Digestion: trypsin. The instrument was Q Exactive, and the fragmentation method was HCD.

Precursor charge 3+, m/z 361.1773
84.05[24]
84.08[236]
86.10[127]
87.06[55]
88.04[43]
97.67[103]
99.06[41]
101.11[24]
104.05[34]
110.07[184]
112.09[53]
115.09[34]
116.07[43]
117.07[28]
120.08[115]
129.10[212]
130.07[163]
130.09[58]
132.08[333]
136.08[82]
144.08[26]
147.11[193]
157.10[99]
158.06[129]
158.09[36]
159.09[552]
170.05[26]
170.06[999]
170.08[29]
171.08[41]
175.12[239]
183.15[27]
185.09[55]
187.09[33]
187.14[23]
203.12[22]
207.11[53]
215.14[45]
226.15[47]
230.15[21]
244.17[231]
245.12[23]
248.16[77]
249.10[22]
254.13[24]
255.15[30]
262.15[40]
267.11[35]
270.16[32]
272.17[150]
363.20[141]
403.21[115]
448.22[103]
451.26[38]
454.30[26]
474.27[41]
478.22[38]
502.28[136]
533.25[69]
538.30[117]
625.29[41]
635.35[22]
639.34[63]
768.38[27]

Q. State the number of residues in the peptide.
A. Number of residues: 8.

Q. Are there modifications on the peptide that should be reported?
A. No, nothing to report.

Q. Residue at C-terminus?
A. R (arginine).

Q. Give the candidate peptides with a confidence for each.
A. WNRFDTSR
Match confidence: high, 99%
Other candidates: none found

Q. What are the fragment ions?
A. y1 = 175.12, y2 = 262.15, y3 = 363.20, y4 = 478.22, y5 = 625.29, y7²⁺ = 448.22, y1-NH3 = 158.09, y2-NH3 = 245.12, int. NRFD = 533.25, immonium N = 87.06, immonium D = 88.04, immonium R-NH3 = 112.09, immonium F = 120.08, immonium W = 159.09

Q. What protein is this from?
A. Uncharacterized protein (LtaPh_2719700, A0A640KKQ5, Leishmania tarentolae), residues 1079 to 1086.

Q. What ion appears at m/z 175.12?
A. You are looking at y1 at m/z 175.12, which corresponds to the last residue (R), charge 1+.

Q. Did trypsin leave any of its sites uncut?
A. 1 left uncut: after R3.

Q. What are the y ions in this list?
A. y1, y2, y3, y4, y5 and y7.